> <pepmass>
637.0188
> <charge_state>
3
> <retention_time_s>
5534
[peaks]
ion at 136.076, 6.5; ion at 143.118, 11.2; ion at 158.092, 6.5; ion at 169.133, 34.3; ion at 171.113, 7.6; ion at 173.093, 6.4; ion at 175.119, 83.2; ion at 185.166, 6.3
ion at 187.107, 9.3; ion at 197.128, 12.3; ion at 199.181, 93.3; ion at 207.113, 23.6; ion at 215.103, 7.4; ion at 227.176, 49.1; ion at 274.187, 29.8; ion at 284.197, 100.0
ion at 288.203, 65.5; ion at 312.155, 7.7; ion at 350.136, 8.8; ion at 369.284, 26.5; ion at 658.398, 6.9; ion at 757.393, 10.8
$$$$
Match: LLGLPVDEALDDVRIDR (fairly high, 90%)
Mods: none; Error: +1.5 ppm; Cleavages seen: 4 of 16; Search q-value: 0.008
Annotated peaks: 175.119 y1 +R, 658.398 y5, 227.176 b2 +LL, 284.197 b3 +G, 158.092 y1-NH3, 199.181 a2, 143.118 LG-CO internal, 169.133 PV-CO internal, 171.113 LG internal, 187.107 VD-CO internal, 197.128 PV internal, 215.103 VD internal, 312.155 PVD internal

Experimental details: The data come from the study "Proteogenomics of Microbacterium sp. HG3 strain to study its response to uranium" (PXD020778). The biological source of the sample is Microbacterium sp. Conditions of this sample: strain: HG3. Enzyme used for proteolysis: trypsin. The instrument in this experiment was Q Exactive HF.